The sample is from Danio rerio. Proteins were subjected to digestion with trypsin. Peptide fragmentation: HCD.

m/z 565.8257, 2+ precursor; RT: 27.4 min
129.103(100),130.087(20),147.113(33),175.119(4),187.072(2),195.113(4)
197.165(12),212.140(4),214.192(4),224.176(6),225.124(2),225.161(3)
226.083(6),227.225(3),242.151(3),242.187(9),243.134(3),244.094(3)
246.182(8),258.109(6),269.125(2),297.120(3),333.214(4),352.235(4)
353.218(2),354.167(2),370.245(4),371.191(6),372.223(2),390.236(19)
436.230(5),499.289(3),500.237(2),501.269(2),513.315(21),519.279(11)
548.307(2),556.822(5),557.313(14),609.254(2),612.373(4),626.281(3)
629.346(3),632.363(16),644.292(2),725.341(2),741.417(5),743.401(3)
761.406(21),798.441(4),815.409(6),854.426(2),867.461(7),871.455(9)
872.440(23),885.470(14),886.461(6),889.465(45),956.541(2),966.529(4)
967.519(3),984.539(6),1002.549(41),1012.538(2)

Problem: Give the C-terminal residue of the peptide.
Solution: Lysine, i.e. K.

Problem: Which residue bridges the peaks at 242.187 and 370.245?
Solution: gap=128.058; residue=glutamine (Q); residue mass=128.059

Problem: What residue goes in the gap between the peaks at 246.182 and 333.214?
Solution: It works out to 87.032, which fits serine (S) (residue mass 87.032).

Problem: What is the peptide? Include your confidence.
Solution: KLQELEGSVK - 0.99

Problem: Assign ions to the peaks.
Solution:
ion	m/z
y1-H2O	129.103
y8	889.465
y9	1002.549
y1	147.113
y8-NH3	872.440
y7	761.406
y1-NH3	130.087
y4	390.236
y6	632.363
precursor-NH3 2+	557.313
b8	885.470
y5	519.279
b2	242.187
y8-H2O	871.455
y2	246.182
b8-H2O	867.461
b9	984.539
int. LQE	371.191
int. QE	258.109
b2-H2O	224.176
y8-H2O 2+	436.230
precursor-H2O 2+	556.822
b6	741.417
b5	612.373
b3-H2O	352.235
b7	798.441
b3	370.245
y3	333.214
b9-H2O	966.529
a2	214.192
b2-NH3	225.161
b9-NH3	967.519
y7-H2O	743.401
b4	499.289
int. EL	243.134
int. LQ	242.151
int. EG	187.072
y4-H2O	372.223
y5-H2O	501.269
a9	956.541
int. EL-H2O	225.124
int. QELE	500.237
b3-NH3	353.218

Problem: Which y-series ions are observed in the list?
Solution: y1, y2, y3, y4, y5, y6, y7, y8 and y9.

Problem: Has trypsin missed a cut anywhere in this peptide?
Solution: The count is 1, after K1.

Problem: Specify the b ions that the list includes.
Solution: b2, b3, b4, b5, b6, b7, b8 and b9.

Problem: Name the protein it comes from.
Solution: Myosin-10 isoform X1 (myh10, A0A8M3BA62), residues 1841 to 1850.